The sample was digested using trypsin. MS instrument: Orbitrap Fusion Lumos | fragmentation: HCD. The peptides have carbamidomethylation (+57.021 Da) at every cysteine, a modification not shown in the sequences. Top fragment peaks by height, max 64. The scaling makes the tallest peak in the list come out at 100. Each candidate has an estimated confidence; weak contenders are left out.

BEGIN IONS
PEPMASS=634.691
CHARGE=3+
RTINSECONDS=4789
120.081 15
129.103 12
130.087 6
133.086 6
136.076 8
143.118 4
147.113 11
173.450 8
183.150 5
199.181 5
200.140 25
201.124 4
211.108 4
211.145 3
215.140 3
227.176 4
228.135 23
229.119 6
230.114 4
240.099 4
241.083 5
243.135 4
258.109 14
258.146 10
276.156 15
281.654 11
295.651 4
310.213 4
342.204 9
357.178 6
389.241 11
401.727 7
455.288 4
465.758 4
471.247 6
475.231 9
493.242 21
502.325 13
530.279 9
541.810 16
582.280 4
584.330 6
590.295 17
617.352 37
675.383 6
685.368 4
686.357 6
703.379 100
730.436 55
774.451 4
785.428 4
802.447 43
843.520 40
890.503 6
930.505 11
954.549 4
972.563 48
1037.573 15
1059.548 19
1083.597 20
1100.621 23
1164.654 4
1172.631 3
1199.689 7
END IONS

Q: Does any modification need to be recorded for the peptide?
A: No, there is none to report.

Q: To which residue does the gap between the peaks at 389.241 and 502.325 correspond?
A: The two peaks differ by 113.084; this matches leucine or isoleucine (L/I), residue mass 113.084.

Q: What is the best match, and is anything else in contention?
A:
1. KNYSPIVQELLDLIEK | almost certain, 99%

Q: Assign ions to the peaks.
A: 147.113 is y1+; 276.156 is y2+; 389.241 is y3+; 502.325 is y4+; 617.352 is y5+; 730.436 is y6+; 843.520 is y7+; 972.563 is y8+; 1100.621 is y9+; 1199.689 is y10+; 493.242 is b4+; 590.295 is b5+; 295.651 is b5++; 703.379 is b6+; 802.447 is b7+; 401.727 is b7++; 930.505 is b8+; 465.758 is b8++; 1059.548 is b9+; 530.279 is b9++; 1172.631 is b10+; 129.103 is y1-H2O+; 130.087 is y1-NH3+; 258.146 is y2-H2O+; 954.549 is y8-H2O+; 1083.597 is y9-NH3+; 541.810 is y9-H2O++; 475.231 is b4-H2O+; 685.368 is b6-H2O+; 686.357 is b6-NH3+; 785.428 is b7-NH3+; 675.383 is a6+; 774.451 is a7+; 183.150 is internal PI-CO; 199.181 is internal LL-CO; 200.140 is internal VQ-CO; 201.124 is internal LD-CO; 211.145 is internal PI; 215.140 is internal EL-CO; 227.176 is internal LL; 228.135 is internal VQ; 229.119 is internal LD; 230.114 is internal QE-CO; 240.099 is internal QE-H2O; 243.135 is internal EL; 258.109 is internal QE; 310.213 is internal PIV; 342.204 is internal LLD; 357.178 is internal VQE; 455.288 is internal LLDL; 471.247 is internal ELLD; 136.076 is imm(Y)

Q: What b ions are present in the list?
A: b4, b5, b6, b7, b8, b9 and b10.

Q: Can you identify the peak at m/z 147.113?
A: m/z 147.113: y1+, the last residue (K), charge 1+.

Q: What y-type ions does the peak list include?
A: y1, y2, y3, y4, y5, y6, y7, y8, y9 and y10.

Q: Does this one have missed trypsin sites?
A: Cleavage did not occur after K1; the total is 1.